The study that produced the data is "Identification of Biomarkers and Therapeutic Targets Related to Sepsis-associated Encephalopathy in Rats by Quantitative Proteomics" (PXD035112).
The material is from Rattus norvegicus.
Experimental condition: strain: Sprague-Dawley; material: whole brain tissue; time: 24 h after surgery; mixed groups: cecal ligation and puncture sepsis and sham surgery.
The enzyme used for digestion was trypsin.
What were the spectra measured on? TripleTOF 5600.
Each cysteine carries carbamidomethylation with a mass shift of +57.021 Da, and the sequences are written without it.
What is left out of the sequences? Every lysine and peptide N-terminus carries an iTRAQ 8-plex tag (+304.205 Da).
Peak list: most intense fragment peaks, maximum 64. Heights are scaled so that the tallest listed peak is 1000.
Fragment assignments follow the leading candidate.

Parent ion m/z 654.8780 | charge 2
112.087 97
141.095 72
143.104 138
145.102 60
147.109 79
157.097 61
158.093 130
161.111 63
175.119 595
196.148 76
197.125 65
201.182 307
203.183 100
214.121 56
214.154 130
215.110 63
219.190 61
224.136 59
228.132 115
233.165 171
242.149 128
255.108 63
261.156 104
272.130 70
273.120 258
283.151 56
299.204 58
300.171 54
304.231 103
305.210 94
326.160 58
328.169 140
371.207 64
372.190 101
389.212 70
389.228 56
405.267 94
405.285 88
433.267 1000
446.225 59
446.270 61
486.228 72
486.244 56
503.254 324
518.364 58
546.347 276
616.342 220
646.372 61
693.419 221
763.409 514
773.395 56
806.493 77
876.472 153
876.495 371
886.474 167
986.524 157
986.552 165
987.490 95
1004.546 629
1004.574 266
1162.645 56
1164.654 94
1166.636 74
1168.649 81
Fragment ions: b1 at 433.267; y1 at 175.119; y7 at 763.409; y8 at 876.495; y5 at 503.254; b2 at 546.347; y2-NH3 at 273.120; b3 at 693.419; y6 at 616.342; int IF-CO at 233.165; y1-NH3 at 158.093; int LGG at 228.132; int IF at 261.156; y3-NH3 at 372.190; imm(R-NH3) at 112.087; cleaved tag at 305.210; a1 at 405.267; b4 at 806.493; y5-NH3 at 486.228; y3 at 389.212; y2-H2O at 272.130; y3-H2O at 371.207; y4-NH3++ at 215.110; int GV at 157.097; prec-NH3++ at 646.372; y4 at 446.225; a2 at 518.364
Proposed peptides:
1. QIFLGGVDR: 99%
Modifications: only the fixed ones | Formula: C52[13C]7H97N16[15N]O16 | Monoisotopic mass: 1307.7504 Da | Matched intensity: 56% | Bonds covered: 7 of 8 | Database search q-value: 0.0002 | From protein: ADP/ATP translocase 1 (Slc25a4, Q05962) | Residues: 97-105 | Taxon: Rattus norvegicus | Measured neutral mass: 1307.741 Da | Residues whose order the peaks leave open: V7-D8